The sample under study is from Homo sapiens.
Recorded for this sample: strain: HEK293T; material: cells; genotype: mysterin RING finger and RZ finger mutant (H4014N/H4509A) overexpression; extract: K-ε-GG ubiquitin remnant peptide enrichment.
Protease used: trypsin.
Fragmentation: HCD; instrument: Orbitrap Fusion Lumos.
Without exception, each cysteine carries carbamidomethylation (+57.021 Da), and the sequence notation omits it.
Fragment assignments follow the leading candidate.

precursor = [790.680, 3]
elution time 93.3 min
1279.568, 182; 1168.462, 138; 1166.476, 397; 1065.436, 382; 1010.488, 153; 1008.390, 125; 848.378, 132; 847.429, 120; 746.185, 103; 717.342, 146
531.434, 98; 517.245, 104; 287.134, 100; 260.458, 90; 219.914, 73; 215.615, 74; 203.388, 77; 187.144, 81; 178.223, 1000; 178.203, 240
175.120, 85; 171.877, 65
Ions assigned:
  175.120 y1
  717.342 y5
  848.378 y6
  1065.436 y8
  1166.476 y9
  1279.568 y10
  517.245 b5
  287.134 internal-SAQ
Sequence: MSAQVPMNMTITGCMMTFYR (good, 90%)
PTMs: only the fixed ones
Formula: C99H160N26O29S6
Theoretical neutral mass: 2369.0169 Da
Matched intensity: 39%
Backbone bonds with an ion: 7 of 19
Measured neutral mass: 2369.018 Da